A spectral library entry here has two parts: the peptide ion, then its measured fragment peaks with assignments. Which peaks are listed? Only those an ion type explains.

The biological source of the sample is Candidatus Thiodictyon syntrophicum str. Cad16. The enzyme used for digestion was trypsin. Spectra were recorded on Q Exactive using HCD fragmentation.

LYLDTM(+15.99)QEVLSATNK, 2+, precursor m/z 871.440
129.102 : 115 y(1)-H2O,
136.076 : 368 imm. Y,
249.160 : 1000 a(2),
261.157 : 148 y(2),
277.154 : 679 b(2),
362.204 : 132 y(3),
505.268 : 86 b(4),
520.274 : 345 y(5),
619.308 : 85 y(11)^2,
633.358 : 469 y(6),
733.365 : 86 y(13)^2,
861.470 : 144 y(8),
1237.605 : 218 y(11),
1288.643 : 98 y(12)-CH4SO,
1352.642 : 247 y(12)
Confidence: confident